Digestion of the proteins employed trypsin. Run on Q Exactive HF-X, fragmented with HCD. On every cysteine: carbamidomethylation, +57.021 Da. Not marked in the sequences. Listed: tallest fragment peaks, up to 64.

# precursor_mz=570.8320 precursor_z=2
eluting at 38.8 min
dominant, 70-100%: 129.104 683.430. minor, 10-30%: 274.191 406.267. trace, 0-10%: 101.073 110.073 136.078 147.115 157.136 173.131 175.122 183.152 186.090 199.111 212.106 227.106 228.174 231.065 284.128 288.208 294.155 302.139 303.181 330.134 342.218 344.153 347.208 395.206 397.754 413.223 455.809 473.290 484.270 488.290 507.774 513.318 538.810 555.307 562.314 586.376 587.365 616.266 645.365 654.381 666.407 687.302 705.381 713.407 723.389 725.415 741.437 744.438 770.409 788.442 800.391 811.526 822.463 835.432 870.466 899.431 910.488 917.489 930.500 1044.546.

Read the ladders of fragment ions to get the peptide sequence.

Converting the precursor at m/z 570.8320 (2+) to neutral mass gives 1139.649 Da.

y ladder, read from the C-terminal end, beginning with water plus a proton (19.018):
y1 175.122: +156.104 = R
y(n) 303.181: +128.059 = a gap consistent with Q, or A + G
y(n) 473.290: +170.109 = a gap consistent with A + V, or G + L/I
y(n) 586.376: +113.086 = L/I
y(n) 683.430: +97.054 = P
y(n) 811.526: +128.096 = K
Subtract the last y ion from the whole peptide (MH+): 329.13 = a stretch that the mass alone does not identify

b series, N-terminal end first, starting from the mass of a proton (1.007):
b2 231.065: +230.058 = possibly D + D
b3 330.134: +99.069 = V

Result: {230.058}VKPL{170.109}{128.059}R, incomplete where a mass is shown. Read L as L or I.

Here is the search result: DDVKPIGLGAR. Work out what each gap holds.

The gap of 230.058 is DD, calculated 230.054.
The gap of 170.109 is GL, calculated 170.106.
The gap of 128.059 is GA, calculated 128.059.
Total: 1139.630 Da calculated, 1139.649 Da from the precursor.

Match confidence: 99%
Fragment matches: 175.122 (y1), 231.065 (b2), 302.139 (a3), 303.181 (y3), 330.134 (b3), 342.218 (y7 2+), 397.754 (y8-NH3 2+), 406.267 (y8 2+), 473.290 (y5), 513.318 (y10 2+), 562.314 (prec-NH3 2+), 586.376 (y6), 666.407 (y7-NH3), 683.430 (y7), 811.526 (y8)